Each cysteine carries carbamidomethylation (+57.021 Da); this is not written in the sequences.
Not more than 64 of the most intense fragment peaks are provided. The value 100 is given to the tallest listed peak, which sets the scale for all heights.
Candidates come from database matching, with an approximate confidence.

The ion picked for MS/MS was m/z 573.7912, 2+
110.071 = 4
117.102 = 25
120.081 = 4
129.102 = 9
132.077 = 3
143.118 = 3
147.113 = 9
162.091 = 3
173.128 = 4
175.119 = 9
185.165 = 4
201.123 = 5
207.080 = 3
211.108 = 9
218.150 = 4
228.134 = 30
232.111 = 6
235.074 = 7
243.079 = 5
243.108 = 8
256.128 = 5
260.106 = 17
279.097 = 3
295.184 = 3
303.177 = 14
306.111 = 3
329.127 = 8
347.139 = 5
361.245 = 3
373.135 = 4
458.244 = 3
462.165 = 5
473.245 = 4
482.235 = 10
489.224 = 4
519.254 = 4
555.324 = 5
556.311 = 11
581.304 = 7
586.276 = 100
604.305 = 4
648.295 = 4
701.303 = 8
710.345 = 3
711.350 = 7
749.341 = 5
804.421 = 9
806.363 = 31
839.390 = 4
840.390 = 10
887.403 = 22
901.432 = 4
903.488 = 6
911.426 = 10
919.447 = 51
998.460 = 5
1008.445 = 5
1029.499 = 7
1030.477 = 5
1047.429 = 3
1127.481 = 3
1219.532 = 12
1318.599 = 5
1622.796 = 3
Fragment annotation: 175.119: y1, 303.177: y2, 519.254: y4, 648.295: y5, 749.341: y6, 806.363: y7, 919.447: y8, 228.134: b2, 901.432: y8-H2O, 1029.499: y9-H2O, 1030.477: y9-NH3, 211.108: b2-NH3
Leading candidate: VQLGTETDQR (confidence 99%)
Molecular formula: C46H79N15O19
Calculated mass: 1145.5677 Da
Mass error: +0.2 ppm
Cleavages seen: 7 of 9
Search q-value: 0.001
Neutral mass: 1145.568 Da

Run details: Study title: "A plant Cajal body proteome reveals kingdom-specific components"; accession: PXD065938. The biological material was derived from Nicotiana benthamiana. Recorded for this sample: material: leaf nuclear fractions and isolated Cajal bodies; extract: fluorescence-activated sorted nuclei and particles, crosslink reversed; method: label-free, Orbitrap Exploris 480, top20 HCD; pooled peak list. Proteins were proteolysed with trypsin. These are deconvoluted peaks, so an ion of higher charge, the precursor included, can appear at its 1+ m/z.